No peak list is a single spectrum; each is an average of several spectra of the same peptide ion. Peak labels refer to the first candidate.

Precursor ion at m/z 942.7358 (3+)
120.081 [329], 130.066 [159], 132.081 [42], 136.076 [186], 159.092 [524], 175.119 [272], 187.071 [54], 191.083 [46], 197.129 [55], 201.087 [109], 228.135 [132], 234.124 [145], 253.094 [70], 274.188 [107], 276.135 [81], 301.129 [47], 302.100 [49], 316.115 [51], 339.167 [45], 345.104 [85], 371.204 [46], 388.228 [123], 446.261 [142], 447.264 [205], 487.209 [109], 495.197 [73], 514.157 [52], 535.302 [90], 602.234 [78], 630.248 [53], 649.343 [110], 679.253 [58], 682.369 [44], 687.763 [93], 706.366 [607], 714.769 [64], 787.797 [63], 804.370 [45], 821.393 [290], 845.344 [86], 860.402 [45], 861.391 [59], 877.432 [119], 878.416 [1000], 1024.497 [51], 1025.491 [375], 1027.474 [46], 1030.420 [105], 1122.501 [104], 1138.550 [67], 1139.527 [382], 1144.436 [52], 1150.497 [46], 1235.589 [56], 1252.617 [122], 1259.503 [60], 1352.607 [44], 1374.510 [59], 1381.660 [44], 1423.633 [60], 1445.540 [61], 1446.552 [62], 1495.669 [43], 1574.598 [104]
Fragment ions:
175.119: y1 +R
274.188: y2 +V
388.228: y3 +N
535.302: y4 +F
649.343: y5 +N
706.366: y6 +G
821.393: y7 +N(deam)
878.416: y8 +G
1025.491: y9 +F
1139.527: y10 +N
1252.617: y11 +L
1381.660: y12 +E
487.209: b3 +YWH
602.234: b4 +D
1030.420: b8
1259.503: b10 +ND
630.248: b10(2+)
1374.510: b11 +D
687.763: b11(2+)
1445.540: b12 +A
1574.598: b13 +E
787.797: b13(2+)
371.204: y3-NH3
804.370: y7-NH3
861.391: y8-NH3
1122.501: y10-NH3
1235.589: y11-NH3
679.253: b11-NH3(2+)
714.769: b12-NH3(2+)
187.071: internal DA
201.087: internal AE
228.135: internal LN
253.094: internal HD
301.129: internal WN
302.100: internal DDA
316.115: internal DAE
345.104: internal NDD
120.081: imm. F
136.076: imm. Y
159.092: imm. W
1446.552: b12 13C
Candidates: {"YWHDGGQWNDDAELNFGN(deam)GNFNVR": "99%"}
Mods: deamidation on N18
Backbone bonds with an ion: 17 of 23
Species: Escherichia coli
Residues the ladder does not order: Y1-H3, G5-W8, N9-D10

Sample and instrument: The sample derives from Escherichia coli. Fragment ions were generated by HCD.